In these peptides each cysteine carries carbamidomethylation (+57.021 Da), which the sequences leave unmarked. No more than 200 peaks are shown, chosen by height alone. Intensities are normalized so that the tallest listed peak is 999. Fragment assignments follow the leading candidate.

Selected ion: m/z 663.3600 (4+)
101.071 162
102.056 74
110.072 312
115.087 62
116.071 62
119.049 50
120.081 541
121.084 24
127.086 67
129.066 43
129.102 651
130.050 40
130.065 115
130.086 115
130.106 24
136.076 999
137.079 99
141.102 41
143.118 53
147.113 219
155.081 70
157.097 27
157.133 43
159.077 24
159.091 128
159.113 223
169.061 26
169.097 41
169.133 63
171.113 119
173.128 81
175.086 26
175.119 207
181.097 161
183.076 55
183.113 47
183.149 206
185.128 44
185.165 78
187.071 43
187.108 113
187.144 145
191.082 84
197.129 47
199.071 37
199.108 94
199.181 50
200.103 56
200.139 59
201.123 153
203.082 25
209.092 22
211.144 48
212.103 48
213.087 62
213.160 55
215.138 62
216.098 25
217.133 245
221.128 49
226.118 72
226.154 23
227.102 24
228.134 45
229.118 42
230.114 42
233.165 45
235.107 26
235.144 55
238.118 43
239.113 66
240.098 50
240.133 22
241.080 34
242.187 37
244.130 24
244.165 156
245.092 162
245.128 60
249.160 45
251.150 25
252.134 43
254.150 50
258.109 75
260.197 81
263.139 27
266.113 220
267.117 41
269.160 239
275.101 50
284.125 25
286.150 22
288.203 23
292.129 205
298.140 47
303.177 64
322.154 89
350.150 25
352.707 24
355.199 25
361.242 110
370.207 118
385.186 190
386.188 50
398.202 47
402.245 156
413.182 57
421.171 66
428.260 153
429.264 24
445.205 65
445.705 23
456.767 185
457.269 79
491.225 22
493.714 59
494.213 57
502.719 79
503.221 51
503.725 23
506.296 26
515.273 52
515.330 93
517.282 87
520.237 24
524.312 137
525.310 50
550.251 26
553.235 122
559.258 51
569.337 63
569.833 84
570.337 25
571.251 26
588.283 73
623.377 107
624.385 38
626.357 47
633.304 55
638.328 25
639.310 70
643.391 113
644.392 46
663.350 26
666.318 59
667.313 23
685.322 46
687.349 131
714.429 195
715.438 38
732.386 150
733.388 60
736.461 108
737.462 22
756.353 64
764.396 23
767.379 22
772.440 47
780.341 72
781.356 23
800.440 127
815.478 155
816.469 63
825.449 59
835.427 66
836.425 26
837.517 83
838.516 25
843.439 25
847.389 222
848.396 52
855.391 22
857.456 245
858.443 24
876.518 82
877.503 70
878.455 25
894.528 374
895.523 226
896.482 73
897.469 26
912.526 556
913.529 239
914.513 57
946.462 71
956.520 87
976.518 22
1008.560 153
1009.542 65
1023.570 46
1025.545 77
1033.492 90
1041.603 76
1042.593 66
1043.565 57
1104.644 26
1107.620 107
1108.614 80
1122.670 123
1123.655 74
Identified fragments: 175.119 y1, 303.177 y2, 402.245 y3, 515.330 y4, 643.391 y5, 714.429 y6, 815.478 y7, 912.526 y8, 456.767 y8++, 1122.670 y10, 626.357 y11++, 242.187 b2, 569.337 b5, 1008.560 b8, 1107.620 b9, 286.150 y2-NH3, 894.528 y8-H2O, 1104.644 y10-H2O, 878.455 b7-NH3, 398.202 internal PTAQ, 491.225 internal AQQY, 101.071 immonium Q, 102.056 immonium E, 136.076 immonium Y, 137.079 immonium Y iso1, 457.269 y8++ iso1, 570.337 b5 iso1, 644.392 y5 iso1, 715.438 y6 iso1, 895.523 y8-H2O iso1, 913.529 y8 iso1
Likeliest peptide: KLAQQYYLVYQ(+0.98)EPIPTAQLVQR
Confidence: 0.85
Close rivals: KLAQQYYLVYQEPIPTAQLVQR isolated at M+1 (0.10)
Deamidation and a 13C precursor both add about 1 Da.
Precursor error: -2.2 ppm
Bond coverage: 14 of 21
Source protein: Proteasome subunit alpha type-2 (PSMA2, P25787)
Precursor neutral mass: 2649.411 Da

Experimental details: The sample was sourced from Homo sapiens. Peptides were generated by digestion with trypsin. Fragmentation was carried out by HCD.